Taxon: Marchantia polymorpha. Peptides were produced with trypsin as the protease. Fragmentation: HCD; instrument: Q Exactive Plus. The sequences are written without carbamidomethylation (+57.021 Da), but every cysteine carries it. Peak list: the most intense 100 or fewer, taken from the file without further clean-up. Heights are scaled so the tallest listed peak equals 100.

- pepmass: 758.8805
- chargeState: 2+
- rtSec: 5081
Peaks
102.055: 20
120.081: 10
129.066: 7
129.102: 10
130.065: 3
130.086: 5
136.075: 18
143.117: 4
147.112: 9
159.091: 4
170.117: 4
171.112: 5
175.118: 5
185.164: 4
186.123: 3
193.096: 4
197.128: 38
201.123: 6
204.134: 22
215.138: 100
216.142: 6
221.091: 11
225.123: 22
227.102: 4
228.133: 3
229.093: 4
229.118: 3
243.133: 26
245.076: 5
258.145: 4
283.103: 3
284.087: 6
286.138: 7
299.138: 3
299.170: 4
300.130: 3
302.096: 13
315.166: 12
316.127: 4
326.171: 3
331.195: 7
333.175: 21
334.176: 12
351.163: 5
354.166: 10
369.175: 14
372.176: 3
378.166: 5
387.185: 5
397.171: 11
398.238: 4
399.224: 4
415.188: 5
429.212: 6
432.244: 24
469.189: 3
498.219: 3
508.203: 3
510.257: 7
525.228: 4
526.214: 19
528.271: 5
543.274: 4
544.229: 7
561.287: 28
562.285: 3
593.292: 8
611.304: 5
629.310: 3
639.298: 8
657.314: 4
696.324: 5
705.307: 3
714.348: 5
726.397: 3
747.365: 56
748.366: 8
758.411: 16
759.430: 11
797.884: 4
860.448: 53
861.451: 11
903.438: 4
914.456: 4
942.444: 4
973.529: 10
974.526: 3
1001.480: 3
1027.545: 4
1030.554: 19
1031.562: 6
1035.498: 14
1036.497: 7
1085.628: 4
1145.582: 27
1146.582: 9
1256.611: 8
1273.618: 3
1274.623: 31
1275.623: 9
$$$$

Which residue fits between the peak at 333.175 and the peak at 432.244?
Subtraction gives 99.069, which matches the residue mass of valine (V) (99.068).

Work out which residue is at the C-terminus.
K, lysine.

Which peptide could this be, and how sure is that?
EIEN(+0.98)GILWEVEGK
Est. probability: 99%

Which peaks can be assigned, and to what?
- y1, 147.112
- y2, 204.134
- y3, 333.175
- y4, 432.244
- y5, 561.287
- y6, 747.365
- y7, 860.448
- y8, 973.529
- y9, 1030.554
- y10, 1145.582
- y11, 1274.623
- b2, 243.133
- b3, 372.176
- y1-H2O, 129.102
- y1-NH3, 130.086
- y2-H2O, 186.123
- y3-H2O, 315.166
- y5-H2O, 543.274
- y11-H2O, 1256.611
- b2-H2O, 225.123
- b3-H2O, 354.166
- b4-H2O, 469.189
- b5-H2O, 526.214
- b6-H2O, 639.298
- a1, 102.055
- a2, 215.138
- internal GI-CO, 143.117
- internal GI, 171.112
- internal EV-CO, 201.123
- internal EV, 229.118
- internal EN(+0.98), 245.076
- internal EN(+0.98)G-H2O, 284.087
- internal N(+0.98)GI, 286.138
- internal EN(+0.98)G, 302.096
- internal WE, 316.127
- internal N(+0.98)GIL, 399.224
- internal LWE, 429.212
- W immonium, 159.091
- a2 isotope, 216.142
- y5 isotope, 562.285
- y6 isotope, 748.366
- y7 isotope, 861.451
- y8 isotope, 974.526
- y9 isotope, 1031.562
- y10 isotope, 1146.582
- y11 isotope, 1275.623

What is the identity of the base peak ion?
Peak at m/z 215.138, assigned a2: the first 2 residues (EI), charge 1+, minus CO.

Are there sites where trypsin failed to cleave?
No site was missed.

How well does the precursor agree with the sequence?
The calculated m/z comes out at 758.8801, for an error of +0.5 ppm.

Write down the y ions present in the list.
y1, y2, y3, y4, y5, y6, y7, y8, y9, y10 and y11.